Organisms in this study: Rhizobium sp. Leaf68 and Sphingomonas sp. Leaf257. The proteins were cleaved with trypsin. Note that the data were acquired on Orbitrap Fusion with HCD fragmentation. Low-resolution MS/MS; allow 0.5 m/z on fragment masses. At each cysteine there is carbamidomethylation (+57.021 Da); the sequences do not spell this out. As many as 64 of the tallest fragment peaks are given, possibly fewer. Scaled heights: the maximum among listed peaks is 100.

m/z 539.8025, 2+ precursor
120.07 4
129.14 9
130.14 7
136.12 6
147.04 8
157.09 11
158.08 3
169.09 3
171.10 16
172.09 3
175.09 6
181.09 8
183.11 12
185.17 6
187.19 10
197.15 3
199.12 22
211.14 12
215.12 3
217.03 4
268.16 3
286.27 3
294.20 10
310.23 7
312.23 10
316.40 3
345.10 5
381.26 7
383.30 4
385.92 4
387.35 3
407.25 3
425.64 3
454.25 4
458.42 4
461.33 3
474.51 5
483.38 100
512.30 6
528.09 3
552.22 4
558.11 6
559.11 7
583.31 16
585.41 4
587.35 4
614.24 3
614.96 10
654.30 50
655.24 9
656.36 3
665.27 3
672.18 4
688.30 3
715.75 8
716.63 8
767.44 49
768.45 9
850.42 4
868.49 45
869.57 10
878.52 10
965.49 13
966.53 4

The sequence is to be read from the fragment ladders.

For the precursor at m/z 539.8025 in charge state 2+, the neutral mass is 1077.590 Da.

Reading from the C-terminal end, the y series starts at water plus a proton (19.018):
y1 147.04: +128.02 = K/Q
y2 310.23: +163.19 = Y
y3 381.26: +71.03 = A
y4 512.30: +131.04 = M
y5 583.31: +71.01 = A
y6 654.30: +70.99 = A
y7 767.44: +113.14 = L/I
y8 868.49: +101.05 = T
y9 965.49: +97.00 = P
Interval from the last y ion to the full peptide (MH+): 113.11 = L/I

b-ion ladder, read starting at the N-terminus, from a single proton (1.007):
b2 211.14: +210.13 = a gap that fits L/I + P (order open)
b3 312.23: +101.09 = T

The matched peptide is IPTIAAMAYK, calculated mass 1077.589 Da. The ladders do not distinguish L from I or K from Q.

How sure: high
Assigned peaks: 129.14: y_1-H2O; 136.12: immonium Y; 147.04: y_1; 183.11: a_2; 211.14: b_2; 294.20: b_3-H2O; 310.23: y_2; 312.23: b_3; 381.26: y_3; 407.25: b_4-H2O; 483.38: y_9(2+); 512.30: y_4; 583.31: y_5; 654.30: y_6; 655.24: y_6 iso1; 767.44: y_7; 768.45: y_7 iso1; 850.42: y_8-H2O; 868.49: y_8; 869.57: y_8 iso1; 965.49: y_9; 966.53: y_9 iso1